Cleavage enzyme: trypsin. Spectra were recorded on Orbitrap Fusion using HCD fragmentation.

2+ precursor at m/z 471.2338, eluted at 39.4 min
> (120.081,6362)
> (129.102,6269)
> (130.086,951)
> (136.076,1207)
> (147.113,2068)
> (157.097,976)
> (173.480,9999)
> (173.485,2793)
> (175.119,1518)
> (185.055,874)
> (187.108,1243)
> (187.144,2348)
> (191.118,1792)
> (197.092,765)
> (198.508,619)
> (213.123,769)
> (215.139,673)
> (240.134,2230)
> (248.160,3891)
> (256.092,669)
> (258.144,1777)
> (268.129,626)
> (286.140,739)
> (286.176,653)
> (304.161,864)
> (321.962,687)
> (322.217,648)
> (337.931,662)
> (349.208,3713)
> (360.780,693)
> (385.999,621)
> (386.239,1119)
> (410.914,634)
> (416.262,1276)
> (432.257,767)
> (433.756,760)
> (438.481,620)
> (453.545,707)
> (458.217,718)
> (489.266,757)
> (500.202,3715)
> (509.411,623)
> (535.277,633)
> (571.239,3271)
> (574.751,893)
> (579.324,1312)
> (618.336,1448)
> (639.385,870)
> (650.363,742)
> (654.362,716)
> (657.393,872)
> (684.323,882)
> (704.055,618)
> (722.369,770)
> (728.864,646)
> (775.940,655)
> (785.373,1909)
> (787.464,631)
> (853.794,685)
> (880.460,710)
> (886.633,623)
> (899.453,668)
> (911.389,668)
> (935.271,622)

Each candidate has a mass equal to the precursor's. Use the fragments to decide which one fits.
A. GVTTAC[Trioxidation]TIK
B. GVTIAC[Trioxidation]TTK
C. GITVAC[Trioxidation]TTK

GVTIAC[Trioxidation]TTK, listed as B.

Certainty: high
Explained peaks: 129.102: a2 | 130.086: y1-NH3 | 147.113: y1 | 157.097: b2 | 240.134: b3-H2O | 248.160: y2 | 258.144: b3 | 286.176: int TIA | 349.208: y3 | 500.202: y4 | 571.239: y5 | 684.323: y6 | 785.373: y7